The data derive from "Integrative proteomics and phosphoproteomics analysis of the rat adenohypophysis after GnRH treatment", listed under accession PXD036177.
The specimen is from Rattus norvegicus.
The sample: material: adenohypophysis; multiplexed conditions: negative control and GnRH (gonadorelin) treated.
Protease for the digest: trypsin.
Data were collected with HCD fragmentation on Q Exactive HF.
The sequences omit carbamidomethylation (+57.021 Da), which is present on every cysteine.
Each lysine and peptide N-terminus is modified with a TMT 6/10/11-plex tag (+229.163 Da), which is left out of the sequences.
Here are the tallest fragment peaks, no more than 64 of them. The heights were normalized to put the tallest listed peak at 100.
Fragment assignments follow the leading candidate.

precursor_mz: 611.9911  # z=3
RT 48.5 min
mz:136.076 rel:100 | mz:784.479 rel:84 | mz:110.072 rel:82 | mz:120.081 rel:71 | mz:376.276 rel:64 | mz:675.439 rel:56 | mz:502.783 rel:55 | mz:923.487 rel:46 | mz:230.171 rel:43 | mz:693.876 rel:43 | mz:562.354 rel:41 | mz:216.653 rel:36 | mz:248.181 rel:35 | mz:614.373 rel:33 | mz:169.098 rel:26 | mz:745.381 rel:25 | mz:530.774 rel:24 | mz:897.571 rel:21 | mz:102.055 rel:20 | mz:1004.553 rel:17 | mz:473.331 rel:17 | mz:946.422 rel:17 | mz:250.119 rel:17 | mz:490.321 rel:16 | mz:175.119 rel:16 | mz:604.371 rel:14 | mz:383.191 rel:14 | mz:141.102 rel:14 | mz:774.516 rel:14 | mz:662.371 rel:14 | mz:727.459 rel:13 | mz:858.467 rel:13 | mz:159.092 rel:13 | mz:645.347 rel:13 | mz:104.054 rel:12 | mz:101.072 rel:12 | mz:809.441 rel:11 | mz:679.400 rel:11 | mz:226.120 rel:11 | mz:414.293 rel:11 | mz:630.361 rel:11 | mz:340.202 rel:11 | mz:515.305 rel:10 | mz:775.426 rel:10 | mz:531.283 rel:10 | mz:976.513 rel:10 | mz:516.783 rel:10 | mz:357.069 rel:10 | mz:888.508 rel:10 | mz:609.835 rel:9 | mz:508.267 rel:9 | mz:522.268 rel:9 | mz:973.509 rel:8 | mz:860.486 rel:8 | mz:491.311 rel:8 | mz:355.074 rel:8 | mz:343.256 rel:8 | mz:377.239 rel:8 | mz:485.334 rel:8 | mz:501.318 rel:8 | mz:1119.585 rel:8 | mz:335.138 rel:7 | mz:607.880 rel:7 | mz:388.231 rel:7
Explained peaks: y1 175.119 | y3 388.231 | y4 501.318 | y5 630.361 | y6 745.381 | y7 858.467 | y8 973.509 | b1 377.239 | b2 490.321 | b3 604.371 | b6 976.513 | imm(Q) 101.072 | imm(E) 102.055 | imm(F) 120.081 | tag ion 230.171
Peptide call: FLNEQDLDELVNR (90%)
PTMs: only the fixed ones
Formula: C77[13C]4H129N20[15N]O27
Calculated mass: 1832.9471 Da
Precursor error: +2.4 ppm
Cleavages seen: 10 of 12
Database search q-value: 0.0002
Protein match: Zinc fingers and homeoboxes protein 1 (Zhx1, Q8R515)
Protein positions: 794-806
Protein's organism: Rattus norvegicus
Likely interfering peptide: VGEFFNHVIWK, 3+, precursor 612.02. Ions: y1 376.276 | b3 515.305 | y2 562.354 | b4 662.371 | y3 675.439 | b5 809.441 | b6 923.487